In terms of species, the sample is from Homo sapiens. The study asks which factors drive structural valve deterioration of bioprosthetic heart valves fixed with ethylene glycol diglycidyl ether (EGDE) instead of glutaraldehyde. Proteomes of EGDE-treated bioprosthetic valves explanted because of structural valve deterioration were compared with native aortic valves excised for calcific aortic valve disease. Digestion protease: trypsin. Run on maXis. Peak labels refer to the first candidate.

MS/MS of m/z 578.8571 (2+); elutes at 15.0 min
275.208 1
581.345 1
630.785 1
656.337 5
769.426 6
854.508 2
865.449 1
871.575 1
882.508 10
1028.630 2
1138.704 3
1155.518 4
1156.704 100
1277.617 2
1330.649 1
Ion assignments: 275.208 (y2 +KK), 871.575 (y8), 656.337 (b6), 769.426 (b7 +L), 882.508 (b8 +I), 854.508 (a8), 1156.704 (precursor)
Shortlist:
- RQ[Deamidated]GALELIKK, probable
Chemical formula: C51H93N15O15
Calculated monoisotopic mass: 1155.6976 Da
Error: +1.8 ppm
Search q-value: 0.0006
From protein: Complement C3 (C3, P01024)
Protein positions: 1042-1051
Taxon: Homo sapiens